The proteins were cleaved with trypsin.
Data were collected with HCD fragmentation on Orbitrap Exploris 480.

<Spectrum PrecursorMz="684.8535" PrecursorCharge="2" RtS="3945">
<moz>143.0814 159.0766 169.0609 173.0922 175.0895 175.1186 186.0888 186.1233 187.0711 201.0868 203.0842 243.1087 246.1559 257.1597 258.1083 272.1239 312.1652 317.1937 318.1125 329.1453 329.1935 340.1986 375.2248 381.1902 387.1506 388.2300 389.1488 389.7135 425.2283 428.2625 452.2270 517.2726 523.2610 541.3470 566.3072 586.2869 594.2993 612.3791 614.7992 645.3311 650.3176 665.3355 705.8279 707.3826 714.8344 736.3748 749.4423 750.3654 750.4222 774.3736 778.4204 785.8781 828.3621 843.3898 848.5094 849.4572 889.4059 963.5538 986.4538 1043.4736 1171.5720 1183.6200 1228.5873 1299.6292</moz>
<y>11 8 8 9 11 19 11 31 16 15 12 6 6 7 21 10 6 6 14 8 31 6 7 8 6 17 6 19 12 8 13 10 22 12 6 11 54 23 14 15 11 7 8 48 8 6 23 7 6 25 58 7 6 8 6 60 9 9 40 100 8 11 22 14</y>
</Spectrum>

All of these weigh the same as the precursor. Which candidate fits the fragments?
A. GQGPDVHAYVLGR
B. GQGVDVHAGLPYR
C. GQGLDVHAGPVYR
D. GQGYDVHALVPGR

GQGYDVHALVPGR, choice D.

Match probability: 0.99
Annotation:
ion	m/z
b2-NH3	169.0609
y1	175.1186
b2	186.0888
b3	243.1087
y3-NH3	312.1652
y3	329.1935
y7++	375.2248
b4-NH3	389.1488
y4	428.2625
y5	541.3470
y6	612.3791
y7	749.4423
b8	828.3621
y8	848.5094
y11	1183.6200